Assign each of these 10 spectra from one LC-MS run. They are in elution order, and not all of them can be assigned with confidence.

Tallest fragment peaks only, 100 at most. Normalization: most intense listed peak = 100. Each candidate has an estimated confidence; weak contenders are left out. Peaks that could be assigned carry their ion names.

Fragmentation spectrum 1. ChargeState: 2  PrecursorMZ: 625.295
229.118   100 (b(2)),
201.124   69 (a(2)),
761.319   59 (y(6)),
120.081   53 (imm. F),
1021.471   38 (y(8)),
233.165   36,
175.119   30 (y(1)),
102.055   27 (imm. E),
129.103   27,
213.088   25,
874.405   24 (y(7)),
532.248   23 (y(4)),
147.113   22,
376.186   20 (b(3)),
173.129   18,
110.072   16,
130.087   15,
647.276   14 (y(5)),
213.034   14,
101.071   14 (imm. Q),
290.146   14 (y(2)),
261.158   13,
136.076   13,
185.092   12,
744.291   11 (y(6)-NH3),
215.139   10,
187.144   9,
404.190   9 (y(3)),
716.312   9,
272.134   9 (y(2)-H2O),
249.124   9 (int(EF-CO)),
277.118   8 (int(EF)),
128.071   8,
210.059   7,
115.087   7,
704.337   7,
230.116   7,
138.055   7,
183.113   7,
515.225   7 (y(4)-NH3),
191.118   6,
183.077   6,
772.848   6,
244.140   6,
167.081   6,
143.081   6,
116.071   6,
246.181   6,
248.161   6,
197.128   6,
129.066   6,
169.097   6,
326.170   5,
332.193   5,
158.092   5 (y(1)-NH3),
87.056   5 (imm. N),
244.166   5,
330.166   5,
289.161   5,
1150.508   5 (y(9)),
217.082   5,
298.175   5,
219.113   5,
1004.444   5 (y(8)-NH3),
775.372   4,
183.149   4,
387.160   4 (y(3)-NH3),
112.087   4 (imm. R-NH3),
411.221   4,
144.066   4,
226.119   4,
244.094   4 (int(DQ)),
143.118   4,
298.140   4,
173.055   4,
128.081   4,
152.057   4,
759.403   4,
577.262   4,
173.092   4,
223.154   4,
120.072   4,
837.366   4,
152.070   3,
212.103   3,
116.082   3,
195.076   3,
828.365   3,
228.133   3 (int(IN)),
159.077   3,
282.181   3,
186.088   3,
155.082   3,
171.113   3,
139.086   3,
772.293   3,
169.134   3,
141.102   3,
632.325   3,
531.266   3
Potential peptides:
* VEFINDQNN[+0.9840]R, probability 55%
* VEFINDQN[+0.9840]NR, probability 45%

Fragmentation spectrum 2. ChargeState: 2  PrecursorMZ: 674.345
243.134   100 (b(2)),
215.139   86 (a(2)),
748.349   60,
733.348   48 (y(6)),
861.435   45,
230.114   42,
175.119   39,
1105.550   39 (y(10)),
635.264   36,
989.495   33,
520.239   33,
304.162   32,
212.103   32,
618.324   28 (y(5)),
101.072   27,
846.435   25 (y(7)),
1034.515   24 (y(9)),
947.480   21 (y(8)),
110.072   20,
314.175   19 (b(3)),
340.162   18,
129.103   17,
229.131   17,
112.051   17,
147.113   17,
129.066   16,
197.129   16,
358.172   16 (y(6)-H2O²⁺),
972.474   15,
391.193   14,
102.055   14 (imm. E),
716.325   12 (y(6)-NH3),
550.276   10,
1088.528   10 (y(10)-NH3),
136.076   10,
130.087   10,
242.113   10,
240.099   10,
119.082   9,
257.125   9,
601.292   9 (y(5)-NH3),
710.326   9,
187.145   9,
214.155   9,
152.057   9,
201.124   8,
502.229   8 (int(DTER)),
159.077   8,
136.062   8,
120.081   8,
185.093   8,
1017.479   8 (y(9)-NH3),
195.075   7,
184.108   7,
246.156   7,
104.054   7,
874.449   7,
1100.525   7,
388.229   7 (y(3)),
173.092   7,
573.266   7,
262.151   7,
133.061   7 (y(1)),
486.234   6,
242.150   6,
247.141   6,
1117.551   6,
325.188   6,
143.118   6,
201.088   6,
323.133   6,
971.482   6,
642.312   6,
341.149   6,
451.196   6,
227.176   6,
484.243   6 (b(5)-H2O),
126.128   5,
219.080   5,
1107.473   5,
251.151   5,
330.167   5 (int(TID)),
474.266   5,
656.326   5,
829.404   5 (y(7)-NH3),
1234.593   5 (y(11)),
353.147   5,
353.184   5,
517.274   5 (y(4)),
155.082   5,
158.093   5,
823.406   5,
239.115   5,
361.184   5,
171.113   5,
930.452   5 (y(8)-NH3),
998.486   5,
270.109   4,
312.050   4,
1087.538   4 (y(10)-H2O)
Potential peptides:
* LEASTIDTERVN, probability 99%
Formula: C55H94N16O23 | Cleavage: one end was not made by the enzyme

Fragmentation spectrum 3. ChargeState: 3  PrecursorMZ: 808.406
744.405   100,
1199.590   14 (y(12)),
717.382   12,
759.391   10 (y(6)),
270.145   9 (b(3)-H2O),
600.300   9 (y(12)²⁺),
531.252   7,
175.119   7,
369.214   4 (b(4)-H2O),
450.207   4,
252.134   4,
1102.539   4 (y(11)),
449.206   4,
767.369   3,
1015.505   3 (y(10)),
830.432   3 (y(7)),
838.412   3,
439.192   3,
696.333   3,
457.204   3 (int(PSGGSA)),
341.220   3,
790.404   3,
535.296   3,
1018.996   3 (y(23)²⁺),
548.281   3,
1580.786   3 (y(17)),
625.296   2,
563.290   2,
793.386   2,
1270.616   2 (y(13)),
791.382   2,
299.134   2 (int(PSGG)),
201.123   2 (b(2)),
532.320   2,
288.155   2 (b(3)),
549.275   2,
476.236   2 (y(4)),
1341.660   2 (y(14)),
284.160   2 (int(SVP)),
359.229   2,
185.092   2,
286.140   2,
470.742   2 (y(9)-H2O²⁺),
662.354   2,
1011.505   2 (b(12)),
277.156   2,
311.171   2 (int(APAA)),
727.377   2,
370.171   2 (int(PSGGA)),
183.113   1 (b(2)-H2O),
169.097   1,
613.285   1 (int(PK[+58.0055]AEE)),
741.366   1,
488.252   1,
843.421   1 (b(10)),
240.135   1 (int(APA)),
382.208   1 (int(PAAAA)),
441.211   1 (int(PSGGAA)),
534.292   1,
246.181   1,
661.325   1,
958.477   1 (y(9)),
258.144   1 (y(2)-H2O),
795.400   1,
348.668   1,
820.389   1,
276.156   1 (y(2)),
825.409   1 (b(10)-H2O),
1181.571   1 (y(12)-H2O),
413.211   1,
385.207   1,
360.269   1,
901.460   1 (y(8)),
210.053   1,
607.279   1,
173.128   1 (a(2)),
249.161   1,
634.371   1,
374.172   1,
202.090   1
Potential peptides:
* LSSVPSGGSAPAAAAPSGGAAPK[+58.0055]AEEK, probability 75%

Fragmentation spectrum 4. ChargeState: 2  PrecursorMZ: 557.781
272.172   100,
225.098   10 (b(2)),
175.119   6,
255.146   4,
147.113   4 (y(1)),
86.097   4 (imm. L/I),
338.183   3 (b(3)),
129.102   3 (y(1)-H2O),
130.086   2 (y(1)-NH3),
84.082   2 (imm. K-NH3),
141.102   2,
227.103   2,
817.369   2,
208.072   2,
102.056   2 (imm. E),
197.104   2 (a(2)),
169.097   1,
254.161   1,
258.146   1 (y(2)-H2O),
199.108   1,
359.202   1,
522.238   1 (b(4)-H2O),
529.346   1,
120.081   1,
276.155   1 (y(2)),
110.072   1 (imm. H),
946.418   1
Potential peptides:
* SHLW[+15.9949]ADIEK, probability 70%

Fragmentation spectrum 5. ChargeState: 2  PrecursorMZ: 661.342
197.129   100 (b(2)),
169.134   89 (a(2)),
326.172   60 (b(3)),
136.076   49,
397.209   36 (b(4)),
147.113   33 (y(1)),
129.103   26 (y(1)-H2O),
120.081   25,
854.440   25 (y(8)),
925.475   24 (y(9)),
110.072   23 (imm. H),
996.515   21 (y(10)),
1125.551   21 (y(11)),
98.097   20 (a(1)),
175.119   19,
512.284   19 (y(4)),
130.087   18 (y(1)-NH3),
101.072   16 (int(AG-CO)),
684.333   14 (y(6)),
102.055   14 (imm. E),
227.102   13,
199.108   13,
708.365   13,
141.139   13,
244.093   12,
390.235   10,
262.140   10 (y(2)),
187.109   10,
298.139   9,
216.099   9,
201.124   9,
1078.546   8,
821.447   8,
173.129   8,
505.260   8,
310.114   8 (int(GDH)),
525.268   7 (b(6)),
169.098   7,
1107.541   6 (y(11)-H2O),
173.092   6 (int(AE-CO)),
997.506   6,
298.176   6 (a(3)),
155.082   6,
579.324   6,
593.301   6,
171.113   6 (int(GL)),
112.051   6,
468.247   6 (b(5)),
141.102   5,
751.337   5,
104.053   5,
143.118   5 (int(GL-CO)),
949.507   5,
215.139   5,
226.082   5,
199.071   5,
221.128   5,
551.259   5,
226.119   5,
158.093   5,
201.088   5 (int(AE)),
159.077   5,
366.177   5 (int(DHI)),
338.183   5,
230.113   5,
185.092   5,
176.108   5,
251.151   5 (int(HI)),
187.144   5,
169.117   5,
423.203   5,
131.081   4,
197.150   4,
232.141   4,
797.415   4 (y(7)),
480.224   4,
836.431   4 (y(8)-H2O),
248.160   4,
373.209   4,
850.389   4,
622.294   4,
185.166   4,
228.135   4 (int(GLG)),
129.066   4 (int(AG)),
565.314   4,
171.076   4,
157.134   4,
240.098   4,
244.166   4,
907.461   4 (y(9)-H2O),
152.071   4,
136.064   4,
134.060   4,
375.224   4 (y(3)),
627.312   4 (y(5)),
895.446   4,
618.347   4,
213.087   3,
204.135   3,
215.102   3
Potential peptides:
* [+26.0157]-VAEAAGLGDHIDK, probability 90%

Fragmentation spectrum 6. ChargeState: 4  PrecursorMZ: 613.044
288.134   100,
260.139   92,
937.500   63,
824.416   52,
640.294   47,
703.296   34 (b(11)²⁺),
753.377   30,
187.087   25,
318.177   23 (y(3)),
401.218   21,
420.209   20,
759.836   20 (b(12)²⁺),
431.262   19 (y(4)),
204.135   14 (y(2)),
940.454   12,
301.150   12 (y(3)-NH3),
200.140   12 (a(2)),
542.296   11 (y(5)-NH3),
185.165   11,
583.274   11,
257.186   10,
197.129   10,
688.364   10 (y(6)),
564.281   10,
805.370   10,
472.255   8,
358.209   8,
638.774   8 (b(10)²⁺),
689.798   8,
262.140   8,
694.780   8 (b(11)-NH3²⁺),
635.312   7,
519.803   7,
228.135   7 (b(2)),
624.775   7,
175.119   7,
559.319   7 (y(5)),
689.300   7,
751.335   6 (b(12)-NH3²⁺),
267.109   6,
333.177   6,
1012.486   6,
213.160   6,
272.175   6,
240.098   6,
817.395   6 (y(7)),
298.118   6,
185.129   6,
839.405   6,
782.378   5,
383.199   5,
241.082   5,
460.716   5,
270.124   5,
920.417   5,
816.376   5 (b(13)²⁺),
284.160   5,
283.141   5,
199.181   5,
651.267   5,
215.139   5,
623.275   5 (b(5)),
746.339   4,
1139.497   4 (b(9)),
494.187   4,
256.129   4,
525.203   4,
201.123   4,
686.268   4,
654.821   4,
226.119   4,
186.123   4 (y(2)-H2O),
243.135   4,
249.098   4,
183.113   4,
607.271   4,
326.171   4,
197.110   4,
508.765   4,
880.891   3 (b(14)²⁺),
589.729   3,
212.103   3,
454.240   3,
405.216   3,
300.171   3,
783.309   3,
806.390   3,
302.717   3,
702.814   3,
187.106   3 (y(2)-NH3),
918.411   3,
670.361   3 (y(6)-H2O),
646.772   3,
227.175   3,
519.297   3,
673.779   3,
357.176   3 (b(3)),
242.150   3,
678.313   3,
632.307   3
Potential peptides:
* NLEHELDQC[+57.0215]HELLEEQINGK isolated at M+1, probability 99%
Formula: C102H162N30O38S

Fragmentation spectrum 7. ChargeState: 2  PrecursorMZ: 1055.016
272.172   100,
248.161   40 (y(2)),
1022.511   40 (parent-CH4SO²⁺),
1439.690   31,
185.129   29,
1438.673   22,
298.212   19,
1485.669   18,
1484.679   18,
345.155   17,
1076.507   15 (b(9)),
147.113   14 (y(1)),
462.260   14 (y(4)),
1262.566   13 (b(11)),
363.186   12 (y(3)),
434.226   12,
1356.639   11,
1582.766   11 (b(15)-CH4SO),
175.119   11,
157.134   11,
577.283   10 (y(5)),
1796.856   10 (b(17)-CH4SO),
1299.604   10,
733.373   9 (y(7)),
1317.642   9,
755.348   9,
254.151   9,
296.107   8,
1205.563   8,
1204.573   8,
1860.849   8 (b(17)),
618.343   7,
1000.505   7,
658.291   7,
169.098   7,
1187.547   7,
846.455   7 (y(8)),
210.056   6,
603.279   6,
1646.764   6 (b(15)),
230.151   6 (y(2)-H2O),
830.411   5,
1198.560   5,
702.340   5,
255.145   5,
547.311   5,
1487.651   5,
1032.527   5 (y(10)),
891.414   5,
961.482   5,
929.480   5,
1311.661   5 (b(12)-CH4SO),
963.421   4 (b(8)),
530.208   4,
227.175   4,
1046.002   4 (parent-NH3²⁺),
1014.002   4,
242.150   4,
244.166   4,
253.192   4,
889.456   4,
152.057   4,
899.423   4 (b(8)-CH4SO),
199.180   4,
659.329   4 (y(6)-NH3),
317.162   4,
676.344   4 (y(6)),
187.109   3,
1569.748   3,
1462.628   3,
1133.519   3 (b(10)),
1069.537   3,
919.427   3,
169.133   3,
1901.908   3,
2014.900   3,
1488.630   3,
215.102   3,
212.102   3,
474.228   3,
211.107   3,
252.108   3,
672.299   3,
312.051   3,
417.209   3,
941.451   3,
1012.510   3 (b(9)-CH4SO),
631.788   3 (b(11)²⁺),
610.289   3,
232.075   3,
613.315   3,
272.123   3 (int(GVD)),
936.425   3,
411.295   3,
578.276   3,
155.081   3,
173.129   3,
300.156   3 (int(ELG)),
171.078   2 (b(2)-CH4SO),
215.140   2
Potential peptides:
* SM[+15.9949]SRLENELGELGVDVDTK isolated at M+1, probability 99%
Formula: C86H146N24O35S

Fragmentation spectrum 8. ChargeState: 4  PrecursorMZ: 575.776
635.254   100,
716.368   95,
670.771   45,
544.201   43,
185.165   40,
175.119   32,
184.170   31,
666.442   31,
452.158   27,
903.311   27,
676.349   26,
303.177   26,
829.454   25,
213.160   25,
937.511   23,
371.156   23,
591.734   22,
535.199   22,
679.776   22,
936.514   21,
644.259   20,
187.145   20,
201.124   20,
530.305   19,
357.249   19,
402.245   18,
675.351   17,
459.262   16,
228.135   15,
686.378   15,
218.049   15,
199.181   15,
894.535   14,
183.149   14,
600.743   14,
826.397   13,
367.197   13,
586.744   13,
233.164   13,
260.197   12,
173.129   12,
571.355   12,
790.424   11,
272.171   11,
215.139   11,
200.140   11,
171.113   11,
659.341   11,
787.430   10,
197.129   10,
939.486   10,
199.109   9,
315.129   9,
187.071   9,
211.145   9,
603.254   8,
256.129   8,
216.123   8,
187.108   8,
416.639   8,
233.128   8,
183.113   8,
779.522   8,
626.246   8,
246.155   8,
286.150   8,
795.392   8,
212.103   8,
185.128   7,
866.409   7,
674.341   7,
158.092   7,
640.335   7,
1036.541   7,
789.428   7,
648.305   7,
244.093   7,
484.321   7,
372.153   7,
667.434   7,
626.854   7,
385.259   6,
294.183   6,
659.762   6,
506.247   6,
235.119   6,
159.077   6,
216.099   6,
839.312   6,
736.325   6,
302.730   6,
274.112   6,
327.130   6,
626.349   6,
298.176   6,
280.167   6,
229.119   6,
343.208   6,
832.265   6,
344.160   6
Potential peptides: no peptide assigned

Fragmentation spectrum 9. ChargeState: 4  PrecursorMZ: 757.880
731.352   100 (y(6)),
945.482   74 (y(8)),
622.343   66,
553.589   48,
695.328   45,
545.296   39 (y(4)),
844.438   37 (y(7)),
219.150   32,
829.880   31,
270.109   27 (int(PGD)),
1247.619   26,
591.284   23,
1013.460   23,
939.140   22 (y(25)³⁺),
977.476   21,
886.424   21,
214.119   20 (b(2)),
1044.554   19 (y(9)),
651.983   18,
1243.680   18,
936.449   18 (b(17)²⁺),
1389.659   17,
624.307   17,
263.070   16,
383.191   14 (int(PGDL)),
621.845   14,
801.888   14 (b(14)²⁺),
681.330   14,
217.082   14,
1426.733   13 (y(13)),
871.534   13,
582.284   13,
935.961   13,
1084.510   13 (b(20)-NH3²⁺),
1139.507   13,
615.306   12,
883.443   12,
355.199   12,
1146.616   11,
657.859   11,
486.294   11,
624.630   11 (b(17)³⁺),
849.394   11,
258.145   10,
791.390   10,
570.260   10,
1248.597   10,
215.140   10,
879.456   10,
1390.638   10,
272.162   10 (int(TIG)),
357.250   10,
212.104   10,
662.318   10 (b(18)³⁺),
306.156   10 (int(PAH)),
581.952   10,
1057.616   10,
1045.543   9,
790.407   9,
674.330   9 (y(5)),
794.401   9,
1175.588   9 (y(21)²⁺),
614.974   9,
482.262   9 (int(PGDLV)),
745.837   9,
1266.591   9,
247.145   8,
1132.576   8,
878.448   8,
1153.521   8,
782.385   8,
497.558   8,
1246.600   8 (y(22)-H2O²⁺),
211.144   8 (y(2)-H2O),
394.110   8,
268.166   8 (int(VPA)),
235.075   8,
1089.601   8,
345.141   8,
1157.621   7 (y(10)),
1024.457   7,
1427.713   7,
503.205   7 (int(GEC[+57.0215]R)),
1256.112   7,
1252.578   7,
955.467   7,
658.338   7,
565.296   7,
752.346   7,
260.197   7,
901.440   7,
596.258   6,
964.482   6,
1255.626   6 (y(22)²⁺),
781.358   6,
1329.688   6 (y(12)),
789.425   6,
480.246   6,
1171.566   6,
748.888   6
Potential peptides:
* NVPAHC[+57.0215]SPAFRDIHPGDLVTIGEC[+57.0215]RPL, probability 90%
Formula: C131H206N40O39S2 | Cleavage: one end was not made by the enzyme

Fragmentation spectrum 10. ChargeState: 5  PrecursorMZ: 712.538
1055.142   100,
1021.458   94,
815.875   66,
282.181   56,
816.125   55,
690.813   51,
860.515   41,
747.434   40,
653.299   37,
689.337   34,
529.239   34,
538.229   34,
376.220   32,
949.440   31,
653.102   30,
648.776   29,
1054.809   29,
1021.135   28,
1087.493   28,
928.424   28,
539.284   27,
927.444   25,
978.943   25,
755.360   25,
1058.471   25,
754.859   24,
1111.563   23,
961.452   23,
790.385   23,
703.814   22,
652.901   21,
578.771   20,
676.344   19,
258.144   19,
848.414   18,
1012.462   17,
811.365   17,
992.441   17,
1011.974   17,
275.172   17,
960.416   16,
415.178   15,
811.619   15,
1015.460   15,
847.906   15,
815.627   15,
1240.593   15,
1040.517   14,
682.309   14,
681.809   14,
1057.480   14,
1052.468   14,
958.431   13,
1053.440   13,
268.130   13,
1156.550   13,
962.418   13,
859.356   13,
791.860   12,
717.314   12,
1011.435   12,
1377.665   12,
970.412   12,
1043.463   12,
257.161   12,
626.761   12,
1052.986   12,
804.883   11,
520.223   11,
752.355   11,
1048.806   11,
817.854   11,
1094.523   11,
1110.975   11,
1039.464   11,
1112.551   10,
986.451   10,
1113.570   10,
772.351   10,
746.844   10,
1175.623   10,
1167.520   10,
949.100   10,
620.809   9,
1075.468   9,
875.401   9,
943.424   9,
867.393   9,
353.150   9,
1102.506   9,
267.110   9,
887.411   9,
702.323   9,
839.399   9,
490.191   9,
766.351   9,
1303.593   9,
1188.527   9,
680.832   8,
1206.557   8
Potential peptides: none found

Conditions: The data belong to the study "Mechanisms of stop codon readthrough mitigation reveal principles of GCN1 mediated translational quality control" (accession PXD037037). Species listed for the study: Caenorhabditis elegans and Homo sapiens. The digesting enzyme was trypsin. Fragmentation was carried out by HCD, with Q Exactive HF as the instrument.